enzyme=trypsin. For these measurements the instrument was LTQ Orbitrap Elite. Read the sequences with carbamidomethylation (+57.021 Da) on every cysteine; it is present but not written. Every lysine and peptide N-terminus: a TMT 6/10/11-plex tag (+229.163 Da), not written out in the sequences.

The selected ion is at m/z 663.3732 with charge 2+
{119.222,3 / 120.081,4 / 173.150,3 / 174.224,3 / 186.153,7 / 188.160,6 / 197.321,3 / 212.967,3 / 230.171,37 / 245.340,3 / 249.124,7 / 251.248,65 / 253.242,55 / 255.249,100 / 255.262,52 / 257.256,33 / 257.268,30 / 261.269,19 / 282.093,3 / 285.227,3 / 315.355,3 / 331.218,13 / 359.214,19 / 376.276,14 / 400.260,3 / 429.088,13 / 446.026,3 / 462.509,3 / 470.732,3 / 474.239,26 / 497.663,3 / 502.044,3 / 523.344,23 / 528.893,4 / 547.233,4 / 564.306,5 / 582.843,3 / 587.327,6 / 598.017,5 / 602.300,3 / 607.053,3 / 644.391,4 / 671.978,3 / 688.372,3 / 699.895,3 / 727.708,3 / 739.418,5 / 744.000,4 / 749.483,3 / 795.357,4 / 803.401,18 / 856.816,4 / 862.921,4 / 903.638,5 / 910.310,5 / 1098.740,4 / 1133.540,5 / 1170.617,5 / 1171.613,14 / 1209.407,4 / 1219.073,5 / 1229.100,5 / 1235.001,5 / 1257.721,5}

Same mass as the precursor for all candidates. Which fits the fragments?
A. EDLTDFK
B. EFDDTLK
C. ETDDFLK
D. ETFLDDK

EDLTDFK, listed as A. Series b and y, matched ions: 8 for A, 2 for B, 2 for C and 2 for D.

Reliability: 95%
Peak annotations: {"120.081": "imm(F)", "230.171": "intact tag", "331.218": "a1", "359.214": "b1", "376.276": "y1", "474.239": "b2", "523.344": "y2", "587.327": "b3", "688.372": "b4", "739.418": "y4", "803.401": "b5"}